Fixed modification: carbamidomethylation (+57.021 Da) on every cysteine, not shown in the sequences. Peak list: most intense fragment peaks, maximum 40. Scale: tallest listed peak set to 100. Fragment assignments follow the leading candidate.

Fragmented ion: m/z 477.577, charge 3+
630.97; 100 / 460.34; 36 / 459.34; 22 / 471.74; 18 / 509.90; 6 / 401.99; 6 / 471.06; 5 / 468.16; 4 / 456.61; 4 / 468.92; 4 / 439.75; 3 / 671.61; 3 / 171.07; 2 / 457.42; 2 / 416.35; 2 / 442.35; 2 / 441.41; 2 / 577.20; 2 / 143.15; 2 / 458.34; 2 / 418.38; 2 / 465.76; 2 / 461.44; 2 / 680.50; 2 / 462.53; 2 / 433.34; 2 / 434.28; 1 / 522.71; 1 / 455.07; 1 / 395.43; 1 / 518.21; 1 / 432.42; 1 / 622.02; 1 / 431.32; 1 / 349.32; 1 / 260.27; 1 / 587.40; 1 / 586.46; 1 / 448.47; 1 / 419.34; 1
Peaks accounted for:
  630.97 y10++
  171.07 b2 +AV
  471.74 parent-H2O+++
Peptide: AVSEHEFIEEIK, fairly high, 95%
Modified residues: none; Calculated monoisotopic mass: 1429.7089 Da; Cleavages seen: 1 of 11; Protein match: DnaK suppressor, putative (BB_0168, O51190); Protein positions: 4-15; Organism: Borreliella burgdorferi; Residues the ladder does not order: A1-V2, S3-K12

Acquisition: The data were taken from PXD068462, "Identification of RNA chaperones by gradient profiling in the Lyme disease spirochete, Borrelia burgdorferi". The sample analysed here came from Borreliella burgdorferi. Gradient profiling of Borrelia burgdorferi lysate on a glycerol gradient to find RNA-binding proteins that co-sediment with small RNAs and nascent mRNAs. Proteins in each gradient fraction of one lysate were identified by label-free LC-MS/MS; candidate proteins were then tested for RNA chaperone activity in vitro. Sample details: run type: fraction series; strain: B31-5A4; material: cell lysate; medium: BSK-II medium; extract: glycerol gradient 10-40% fraction; fraction: fraction 1. Digest: trypsin. Measured on LTQ Orbitrap Velos (CID). Expect fragment mass errors of up to 0.5 m/z.